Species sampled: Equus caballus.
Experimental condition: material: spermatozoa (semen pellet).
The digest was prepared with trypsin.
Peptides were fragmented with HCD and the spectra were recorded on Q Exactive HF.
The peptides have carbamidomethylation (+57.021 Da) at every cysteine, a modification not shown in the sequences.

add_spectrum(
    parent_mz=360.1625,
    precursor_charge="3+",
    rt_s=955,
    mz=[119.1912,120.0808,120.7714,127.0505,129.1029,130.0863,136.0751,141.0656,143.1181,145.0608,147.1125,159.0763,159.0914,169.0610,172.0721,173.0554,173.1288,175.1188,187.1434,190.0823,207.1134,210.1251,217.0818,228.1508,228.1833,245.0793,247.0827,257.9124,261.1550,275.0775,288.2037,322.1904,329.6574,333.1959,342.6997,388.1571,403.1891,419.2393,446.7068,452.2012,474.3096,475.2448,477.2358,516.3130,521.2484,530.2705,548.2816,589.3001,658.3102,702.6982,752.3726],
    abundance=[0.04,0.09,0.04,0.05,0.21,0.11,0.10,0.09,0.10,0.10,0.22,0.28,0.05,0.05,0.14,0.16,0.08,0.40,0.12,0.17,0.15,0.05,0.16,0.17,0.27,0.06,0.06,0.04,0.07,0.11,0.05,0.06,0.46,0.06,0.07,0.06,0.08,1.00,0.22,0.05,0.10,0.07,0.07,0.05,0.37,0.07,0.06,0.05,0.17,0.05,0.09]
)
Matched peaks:
m/z 120.0808: immonium F
m/z 159.0763: a2
m/z 169.0610: b2-H2O
m/z 175.1188: y1
m/z 329.6574: y5 2+
m/z 403.1891: y6 2+
m/z 446.7068: y7 2+
m/z 521.2484: y4
m/z 658.3102: y5
Top candidate: DASFHCSVR
Assignment confidence: secure
Competing matches: -
Mods: only the fixed ones
Share of listed intensity explained: 30%
Protein match: Basal cell adhesion molecule (BCAM, A0A9L0SUV9)
Species: Equus caballus
Residues the ladder does not order: D1-A2, C6-V8